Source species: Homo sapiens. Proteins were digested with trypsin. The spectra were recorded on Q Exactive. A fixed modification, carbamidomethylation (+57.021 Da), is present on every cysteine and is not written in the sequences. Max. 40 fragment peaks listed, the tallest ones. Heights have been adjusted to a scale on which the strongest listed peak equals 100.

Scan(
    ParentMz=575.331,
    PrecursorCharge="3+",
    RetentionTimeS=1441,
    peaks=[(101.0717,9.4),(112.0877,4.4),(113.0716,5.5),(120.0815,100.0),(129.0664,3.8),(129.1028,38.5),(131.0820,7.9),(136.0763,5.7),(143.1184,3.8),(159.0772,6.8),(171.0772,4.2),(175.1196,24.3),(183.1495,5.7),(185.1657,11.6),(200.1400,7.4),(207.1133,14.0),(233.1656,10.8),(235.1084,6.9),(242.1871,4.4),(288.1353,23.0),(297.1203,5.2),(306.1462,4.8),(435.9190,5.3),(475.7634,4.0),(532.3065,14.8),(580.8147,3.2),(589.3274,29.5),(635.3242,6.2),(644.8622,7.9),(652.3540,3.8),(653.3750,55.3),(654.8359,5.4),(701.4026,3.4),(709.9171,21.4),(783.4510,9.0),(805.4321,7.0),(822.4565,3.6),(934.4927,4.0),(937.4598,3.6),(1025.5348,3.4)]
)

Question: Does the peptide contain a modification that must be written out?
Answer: Modifications to report: none.

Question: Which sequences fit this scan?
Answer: ASFIKNLQGISSFRR
P(correct): 0.90

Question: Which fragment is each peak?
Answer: imm. Q (101.0717), imm. R-17 (112.0877), imm. F (120.0815), a(2) (131.0820), b(2) (159.0772), y(1) (175.1196), internal SF-28 (207.1133), internal SF (235.1084), internal IK (242.1871), b(3)-18 (288.1353), b(3) (306.1462), y(8)^2+ (475.7634), y(9)^2+ (532.3065), y(10)-17^2+ (580.8147), y(10)^2+ (589.3274), y(5)-17 (635.3242), y(11)-17^2+ (644.8622), y(5) (652.3540), y(11)^2+ (653.3750), y(12)-17^2+ (701.4026), y(12)^2+ (709.9171), y(13)^2+ (783.4510), y(7)-17 (805.4321), y(7) (822.4565)

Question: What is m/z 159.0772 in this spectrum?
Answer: m/z 159.0772 = b(2); the first 2 residues (AS), charge 1+.

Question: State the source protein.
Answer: Collagen alpha-2(VI) chain (COL6A2, P12110), residues 116 to 130.

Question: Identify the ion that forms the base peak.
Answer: m/z 120.0815 = imm. F; the immonium ion of phenylalanine.

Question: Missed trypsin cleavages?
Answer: After K5 and R14; 2 in total.